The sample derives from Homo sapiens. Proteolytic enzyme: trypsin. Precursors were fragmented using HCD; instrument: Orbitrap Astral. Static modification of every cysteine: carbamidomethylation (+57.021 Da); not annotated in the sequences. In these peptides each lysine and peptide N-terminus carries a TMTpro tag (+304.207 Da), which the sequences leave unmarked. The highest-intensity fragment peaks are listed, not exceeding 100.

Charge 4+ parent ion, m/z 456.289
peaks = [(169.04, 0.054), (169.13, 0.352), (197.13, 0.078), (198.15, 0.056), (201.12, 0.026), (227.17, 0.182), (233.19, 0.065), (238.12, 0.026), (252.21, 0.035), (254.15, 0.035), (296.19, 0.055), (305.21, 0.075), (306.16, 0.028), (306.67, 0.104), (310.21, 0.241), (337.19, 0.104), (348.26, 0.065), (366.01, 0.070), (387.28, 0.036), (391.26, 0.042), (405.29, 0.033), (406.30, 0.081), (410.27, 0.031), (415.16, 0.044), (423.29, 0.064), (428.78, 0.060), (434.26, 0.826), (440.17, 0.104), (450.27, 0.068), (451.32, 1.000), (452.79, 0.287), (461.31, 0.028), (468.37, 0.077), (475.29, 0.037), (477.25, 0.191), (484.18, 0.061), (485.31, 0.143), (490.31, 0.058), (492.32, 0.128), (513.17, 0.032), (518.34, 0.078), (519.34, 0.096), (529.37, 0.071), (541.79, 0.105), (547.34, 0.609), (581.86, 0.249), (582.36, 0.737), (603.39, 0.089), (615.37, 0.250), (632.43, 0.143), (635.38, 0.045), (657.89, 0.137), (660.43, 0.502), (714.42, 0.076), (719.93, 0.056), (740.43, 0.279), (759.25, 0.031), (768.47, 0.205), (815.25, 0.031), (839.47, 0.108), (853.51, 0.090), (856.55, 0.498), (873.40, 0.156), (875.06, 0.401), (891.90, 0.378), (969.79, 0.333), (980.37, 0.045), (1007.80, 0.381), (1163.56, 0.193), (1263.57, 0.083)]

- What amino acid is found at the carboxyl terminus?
  Lysine [K].

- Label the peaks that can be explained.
  169.13 internal PV-CO
197.13 internal PV
201.12 internal IS
227.17 internal LL
310.21 internal LPV
423.29 internal LLPV
434.26 b(1)+
451.32 y(1)+
475.29 y(6)-NH3++
519.34 a(2)+
547.34 b(2)+
581.86 y(8)++
582.36 y(2)+
632.43 a(3)+
660.43 b(3)+
740.43 y(4)+
853.51 y(5)+
856.55 b(5)+

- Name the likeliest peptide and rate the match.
  1. ELLPVLISAMK (almost certain)

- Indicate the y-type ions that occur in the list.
  y1, y2, y4, y5 and y8.

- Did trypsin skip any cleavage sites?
  None present.